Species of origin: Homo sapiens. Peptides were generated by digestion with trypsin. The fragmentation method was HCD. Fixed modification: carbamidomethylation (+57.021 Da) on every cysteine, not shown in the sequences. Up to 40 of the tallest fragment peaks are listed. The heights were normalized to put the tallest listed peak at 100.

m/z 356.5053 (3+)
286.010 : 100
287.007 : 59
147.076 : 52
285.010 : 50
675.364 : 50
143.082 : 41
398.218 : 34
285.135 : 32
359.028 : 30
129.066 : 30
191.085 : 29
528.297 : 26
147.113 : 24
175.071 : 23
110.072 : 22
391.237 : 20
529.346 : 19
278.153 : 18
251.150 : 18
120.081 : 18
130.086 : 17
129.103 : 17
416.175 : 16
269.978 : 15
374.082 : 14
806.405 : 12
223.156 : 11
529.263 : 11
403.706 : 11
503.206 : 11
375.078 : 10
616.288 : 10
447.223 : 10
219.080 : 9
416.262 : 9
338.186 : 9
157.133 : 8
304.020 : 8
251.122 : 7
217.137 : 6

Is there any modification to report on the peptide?
No modifications to list.

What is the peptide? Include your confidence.
SSSMFHIMK, probability 99%

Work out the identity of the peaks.
147.113 y1; 278.153 y2; 391.237 y3; 528.297 y4; 675.364 y5; 338.186 y5 2+; 806.405 y6; 403.706 y6 2+; 447.223 y7 2+; 175.071 b2; 129.103 y1-H2O; 130.086 y1-NH3; 147.076 a2; 398.218 FHI internal; 416.175 MFH internal; 503.206 SMFH internal; 529.263 MFHI internal; 110.072 immonium H; 120.081 immonium F

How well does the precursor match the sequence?
By calculation the m/z is 356.5053, which means an error of +0.1 ppm.